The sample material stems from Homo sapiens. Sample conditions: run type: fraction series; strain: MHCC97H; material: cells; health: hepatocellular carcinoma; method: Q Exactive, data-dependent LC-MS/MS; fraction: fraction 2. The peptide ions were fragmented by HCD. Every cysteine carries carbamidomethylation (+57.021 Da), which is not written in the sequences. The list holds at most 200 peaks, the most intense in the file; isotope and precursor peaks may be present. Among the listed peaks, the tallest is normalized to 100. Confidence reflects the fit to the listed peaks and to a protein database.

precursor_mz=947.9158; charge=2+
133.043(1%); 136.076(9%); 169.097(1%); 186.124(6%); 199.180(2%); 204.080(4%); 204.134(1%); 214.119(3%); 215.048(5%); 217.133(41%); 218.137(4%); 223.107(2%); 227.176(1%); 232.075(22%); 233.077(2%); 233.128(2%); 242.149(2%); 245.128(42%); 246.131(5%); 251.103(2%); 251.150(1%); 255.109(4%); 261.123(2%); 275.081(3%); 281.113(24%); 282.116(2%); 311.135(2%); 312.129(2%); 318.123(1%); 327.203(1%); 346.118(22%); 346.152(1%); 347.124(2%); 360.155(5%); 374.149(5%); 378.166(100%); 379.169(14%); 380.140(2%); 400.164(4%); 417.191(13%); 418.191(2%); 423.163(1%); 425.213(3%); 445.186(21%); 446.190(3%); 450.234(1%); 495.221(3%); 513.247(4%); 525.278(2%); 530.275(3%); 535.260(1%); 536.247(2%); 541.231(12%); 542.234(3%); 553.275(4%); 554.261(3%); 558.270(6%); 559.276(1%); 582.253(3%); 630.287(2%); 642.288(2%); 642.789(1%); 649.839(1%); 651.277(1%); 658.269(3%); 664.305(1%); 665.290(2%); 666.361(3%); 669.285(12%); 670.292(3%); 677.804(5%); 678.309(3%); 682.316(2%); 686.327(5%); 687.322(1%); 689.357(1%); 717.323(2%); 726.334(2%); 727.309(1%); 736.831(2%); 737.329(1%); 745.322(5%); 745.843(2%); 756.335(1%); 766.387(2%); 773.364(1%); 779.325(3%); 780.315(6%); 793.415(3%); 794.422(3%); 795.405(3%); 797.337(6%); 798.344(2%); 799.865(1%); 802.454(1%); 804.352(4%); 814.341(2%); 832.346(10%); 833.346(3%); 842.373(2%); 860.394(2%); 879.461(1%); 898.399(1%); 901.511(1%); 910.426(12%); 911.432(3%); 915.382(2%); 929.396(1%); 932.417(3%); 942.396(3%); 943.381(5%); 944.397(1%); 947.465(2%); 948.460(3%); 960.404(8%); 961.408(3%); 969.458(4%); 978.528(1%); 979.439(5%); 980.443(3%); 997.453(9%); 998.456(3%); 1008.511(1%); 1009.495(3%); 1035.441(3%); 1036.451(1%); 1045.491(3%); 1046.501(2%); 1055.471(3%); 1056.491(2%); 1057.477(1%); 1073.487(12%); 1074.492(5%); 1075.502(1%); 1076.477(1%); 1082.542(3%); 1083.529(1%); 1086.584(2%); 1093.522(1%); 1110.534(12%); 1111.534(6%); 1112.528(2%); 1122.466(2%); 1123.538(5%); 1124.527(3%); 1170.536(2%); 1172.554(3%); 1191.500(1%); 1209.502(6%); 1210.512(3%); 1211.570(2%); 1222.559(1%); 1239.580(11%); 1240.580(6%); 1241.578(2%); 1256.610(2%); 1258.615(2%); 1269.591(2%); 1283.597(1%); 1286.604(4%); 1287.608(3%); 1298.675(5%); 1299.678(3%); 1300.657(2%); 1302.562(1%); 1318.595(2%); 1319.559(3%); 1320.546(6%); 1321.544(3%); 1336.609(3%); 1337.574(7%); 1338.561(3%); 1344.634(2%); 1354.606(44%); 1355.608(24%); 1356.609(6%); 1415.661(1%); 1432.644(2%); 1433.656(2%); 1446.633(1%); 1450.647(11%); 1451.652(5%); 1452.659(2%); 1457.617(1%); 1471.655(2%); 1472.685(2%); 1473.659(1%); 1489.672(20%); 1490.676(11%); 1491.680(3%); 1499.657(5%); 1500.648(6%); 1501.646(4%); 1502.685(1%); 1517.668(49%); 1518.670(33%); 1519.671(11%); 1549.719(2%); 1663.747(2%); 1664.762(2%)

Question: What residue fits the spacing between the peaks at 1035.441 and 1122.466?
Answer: The interval measures 87.025 and matches serine (S), residue mass 87.032.

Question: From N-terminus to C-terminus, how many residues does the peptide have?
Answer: 16 amino acid residues.

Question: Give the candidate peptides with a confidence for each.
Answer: ACNVLQSSHLEDYPFN(+0.98)
Posterior probability: 99%
Not ruled out: none found

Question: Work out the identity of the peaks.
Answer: 281.113: y2 +FN(+0.98); 378.166: y3 +P; 541.231: y4 +Y; 1035.441: y8; 1122.466: y9 +S; 1209.502: y10 +S; 1337.574: y11 +Q; 669.285: y11(2+); 1450.647: y12 +L; 1549.719: y13 +V; 1663.747: y14 +N; 232.075: b2 +AC; 346.118: b3 +N; 445.186: b4 +V; 558.270: b5 +L; 686.327: b6 +Q; 773.364: b7 +S; 860.394: b8 +S; 997.453: b9 +H; 1110.534: b10 +L; 1239.580: b11 +E; 1354.606: b12 +D; 677.804: b12(2+); 1517.668: b13 +Y; 360.155: y3-H2O; 1191.500: y10-H2O; 1319.559: y11-H2O; 1320.546: y11-NH3; 1432.644: y12-H2O; 756.335: b7-NH3; 979.439: b9-H2O; 1222.559: b11-NH3; 1499.657: b13-H2O; 1500.648: b13-NH3; 204.080: a2; 318.123: a3; 417.191: a4; 530.275: a5; 969.458: a9; 1082.542: a10; 1489.672: a13; 186.124: int(NV-CO); 214.119: int(NV); 217.133: int(PF-CO); 233.128: int(YP-CO); 242.149: int(LQ); 245.128: int(PF); 251.150: int(HL); 261.123: int(YP); 275.081: int(CN); 312.129: int(SSH); 327.203: int(NVL); 374.149: int(CNV); 425.213: int(SSHL); 495.221: int(HLED); 133.043: imm C(cam); 136.076: imm Y; 218.137: int(PF-CO) 13C; 233.077: b2 13C; 246.131: int(PF) 13C; 282.116: y2 13C; 347.124: b3 13C; 379.169: y3 13C; 418.191: a4 13C; 446.190: b4 13C; 542.234: y4 13C; 559.276: b5 13C; 678.309: b12(2+) 13C; 980.443: b9-H2O 13C; 998.456: b9 13C; 1036.451: y8 13C; 1111.534: b10 13C; 1210.512: y10 13C; 1240.580: b11 13C; 1241.578: b11 13C2; 1321.544: y11-NH3 13C; 1355.608: b12 13C; 1356.609: b12 13C2; 1433.656: y12-H2O 13C; 1451.652: y12 13C; 1452.659: y12 13C2; 1490.676: a13 13C; 1491.680: a13 13C2; 1501.646: b13-NH3 13C; 1518.670: b13 13C; 1519.671: b13 13C2; 1664.762: y14 13C